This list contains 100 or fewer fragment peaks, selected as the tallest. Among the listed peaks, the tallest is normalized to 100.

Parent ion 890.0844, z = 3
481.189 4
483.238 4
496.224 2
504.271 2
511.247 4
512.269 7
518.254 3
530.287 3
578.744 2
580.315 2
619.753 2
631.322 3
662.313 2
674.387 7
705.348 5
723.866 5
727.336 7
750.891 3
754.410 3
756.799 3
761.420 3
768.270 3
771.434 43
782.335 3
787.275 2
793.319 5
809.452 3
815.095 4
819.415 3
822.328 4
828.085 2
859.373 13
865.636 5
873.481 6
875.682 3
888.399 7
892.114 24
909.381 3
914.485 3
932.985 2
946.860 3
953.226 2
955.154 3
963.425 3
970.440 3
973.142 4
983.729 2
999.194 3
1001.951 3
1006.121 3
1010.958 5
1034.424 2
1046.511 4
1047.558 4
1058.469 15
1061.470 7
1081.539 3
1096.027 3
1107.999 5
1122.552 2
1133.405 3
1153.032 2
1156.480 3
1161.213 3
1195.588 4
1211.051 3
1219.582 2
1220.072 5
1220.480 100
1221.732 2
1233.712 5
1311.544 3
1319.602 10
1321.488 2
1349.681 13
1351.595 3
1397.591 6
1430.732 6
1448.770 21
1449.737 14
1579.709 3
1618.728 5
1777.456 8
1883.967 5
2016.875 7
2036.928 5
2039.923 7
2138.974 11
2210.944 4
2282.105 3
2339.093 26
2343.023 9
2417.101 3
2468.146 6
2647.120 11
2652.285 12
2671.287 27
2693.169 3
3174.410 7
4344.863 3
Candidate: TEVSLTLTNKFDVPGDENAEM[+15.9949]DAR
Reliability: 90%
Competing matches: none
Mods: oxidation on M21
Error: -0.8 ppm
Matched intensity: 32%
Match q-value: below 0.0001
Source protein: Ras GTPase-activating-like protein IQGAP1 (IQGAP1, P46940)
Protein positions: 1359-1382
Taxon: Homo sapiens
Order not fixed by the main ion series: T1-E2, S4-L5, L7-D12, P14-E17, N18-R24
Fragment annotation: 1220.480 [y11], 2339.093 [y21], 1448.770 [b13], 1349.681 [b12], 2138.974 [y19], 512.269 [b5-18], 1061.470 [y19-17(2+)], 1430.732 [b13-18], 1010.958 [y18-17(2+)], 822.328 [y7], 631.322 [b6], 1211.051 [y22-17(2+)], 530.287 [b5], 782.335 [y14-18(2+)], 1219.582 [y22(2+)]

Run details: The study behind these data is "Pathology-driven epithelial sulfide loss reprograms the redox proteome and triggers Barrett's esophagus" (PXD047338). The biological material was derived from Homo sapiens. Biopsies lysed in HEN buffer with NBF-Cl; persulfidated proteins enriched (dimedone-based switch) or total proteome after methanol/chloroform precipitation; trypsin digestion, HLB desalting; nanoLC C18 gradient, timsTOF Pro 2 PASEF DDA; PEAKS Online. Sample details: material: esophageal biopsy. Enzyme used for proteolysis: trypsin. Measured on timsTOF Pro 2.